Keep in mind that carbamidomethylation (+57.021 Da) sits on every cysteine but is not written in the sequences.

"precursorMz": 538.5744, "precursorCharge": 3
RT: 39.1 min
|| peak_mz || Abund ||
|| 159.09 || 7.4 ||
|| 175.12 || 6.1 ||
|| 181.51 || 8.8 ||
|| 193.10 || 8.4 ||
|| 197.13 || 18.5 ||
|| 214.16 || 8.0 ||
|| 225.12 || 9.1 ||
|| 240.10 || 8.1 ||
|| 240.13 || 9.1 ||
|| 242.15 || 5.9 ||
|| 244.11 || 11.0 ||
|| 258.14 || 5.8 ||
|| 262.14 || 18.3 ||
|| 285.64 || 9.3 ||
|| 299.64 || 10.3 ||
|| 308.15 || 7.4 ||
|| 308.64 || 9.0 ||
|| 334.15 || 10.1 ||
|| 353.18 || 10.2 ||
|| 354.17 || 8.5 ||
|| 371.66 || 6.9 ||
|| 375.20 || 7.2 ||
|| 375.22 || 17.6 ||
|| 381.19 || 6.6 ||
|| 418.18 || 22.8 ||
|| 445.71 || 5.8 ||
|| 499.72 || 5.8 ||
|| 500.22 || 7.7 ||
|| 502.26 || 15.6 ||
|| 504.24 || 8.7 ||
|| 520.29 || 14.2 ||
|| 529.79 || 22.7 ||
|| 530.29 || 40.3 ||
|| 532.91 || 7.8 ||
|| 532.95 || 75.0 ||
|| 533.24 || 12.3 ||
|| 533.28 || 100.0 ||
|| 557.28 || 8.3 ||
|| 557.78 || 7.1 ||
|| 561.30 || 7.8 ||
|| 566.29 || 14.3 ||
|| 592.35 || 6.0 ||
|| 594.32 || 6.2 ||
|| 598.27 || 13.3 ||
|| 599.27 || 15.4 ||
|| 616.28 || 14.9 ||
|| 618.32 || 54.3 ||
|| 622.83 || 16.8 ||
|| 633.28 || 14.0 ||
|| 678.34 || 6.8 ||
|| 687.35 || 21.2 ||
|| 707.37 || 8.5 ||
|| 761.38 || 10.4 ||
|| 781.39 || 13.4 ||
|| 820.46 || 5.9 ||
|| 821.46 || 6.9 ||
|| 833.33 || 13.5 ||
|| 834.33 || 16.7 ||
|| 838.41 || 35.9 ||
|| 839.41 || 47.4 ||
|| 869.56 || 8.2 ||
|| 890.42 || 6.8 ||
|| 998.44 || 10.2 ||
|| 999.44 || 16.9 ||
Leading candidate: KECPTCGYGWLDK
Posterior probability: 0.99
Could also be: none
Theoretical neutral mass: 1612.7014 Da; Mass error: -0.0 ppm; Explained intensity: 28%; Cleavages seen: 9 of 12; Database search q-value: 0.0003; Taxon: Chlamydomonas reinhardtii; Order not shown by the fragments: K1-E2, P4-T5, D12-K13
Fragment matches: 262.14 is y_2, 375.22 is y_3, 561.30 is y_4, 618.32 is y_5, 781.39 is y_6, 838.41 is y_7, 998.44 is y_8, 499.72 is y_8(2+), 258.14 is b_2, 418.18 is b_3, 616.28 is b_5, 308.64 is b_5(2+), 833.33 is b_7, 240.13 is b_2-H2O, 598.27 is b_5-H2O, 299.64 is b_5-H2O(2+), 159.09 is immonium W

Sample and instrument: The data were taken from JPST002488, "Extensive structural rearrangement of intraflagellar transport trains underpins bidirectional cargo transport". Biological source: Chlamydomonas reinhardtii. Sample details: strain: CC-4422 (dhc1b-3, mt+); genotype: dhc1b-3 temperature-sensitive dynein-2 heavy chain mutant; material: cilia; treatment: 34 °C for 10 hours, in situ DSSO cross-linking; medium: Tris-acetate-phosphate (TAP); extract: DSSO cross-linked peptides, size exclusion chromatography fraction; fraction: SEC B12. The proteins underwent trypsin digestion. The measurements were made on Orbitrap Eclipse.